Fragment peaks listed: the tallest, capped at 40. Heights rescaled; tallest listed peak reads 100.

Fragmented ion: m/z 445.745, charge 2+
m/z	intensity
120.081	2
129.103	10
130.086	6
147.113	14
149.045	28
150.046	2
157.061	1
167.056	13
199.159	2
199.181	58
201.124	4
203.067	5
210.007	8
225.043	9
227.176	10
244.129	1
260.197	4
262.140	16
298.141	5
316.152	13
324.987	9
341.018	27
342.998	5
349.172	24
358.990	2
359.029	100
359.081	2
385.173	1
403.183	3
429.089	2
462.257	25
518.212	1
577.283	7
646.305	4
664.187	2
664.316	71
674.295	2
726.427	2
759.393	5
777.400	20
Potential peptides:
* LLSDLSDK, probability 0.99
Modifications: none; Molecular formula: C38H67N9O15; Bonds covered: 7 of 7; From protein: Threonine synthase (thrC, Q185Q9); Position in protein: 345-352; Protein's organism: Clostridioides difficile; Observed mass: 889.475 Da; Stretches of unproven order: none
Ion assignments:
120.081	2	?
129.103	10	y1-H2O
130.086	6	y1-NH3
147.113	14	y1
149.045	28	?
150.046	2	?
157.061	1	?
167.056	13	?
199.159	2	?
199.181	58	a2
201.124	4	internal LS
203.067	5	internal SD
210.007	8	?
225.043	9	?
227.176	10	b2
244.129	1	y2-H2O
260.197	4	?
262.140	16	y2
298.141	5	internal LSD-H2O
316.152	13	internal LSD
324.987	9	?
341.018	27	?
342.998	5	?
349.172	24	y3
358.990	2	?
359.029	100	?
359.081	2	?
385.173	1	?
403.183	3	internal SDLS
429.089	2	?
462.257	25	y4
518.212	1	?
577.283	7	y5
646.305	4	y6-H2O
664.187	2	?
664.316	71	y6
674.295	2	?
726.427	2	?
759.393	5	y7-H2O
777.400	20	y7

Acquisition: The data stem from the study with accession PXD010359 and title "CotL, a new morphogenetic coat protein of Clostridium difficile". Derived from Clostridioides difficile 630. Recorded for this sample: strain: 630; material: spores; extract: total spore proteins, urea 8 M. The enzyme used for digestion was trypsin. The instrument in this experiment was Q Exactive HF; ions were fragmented by HCD.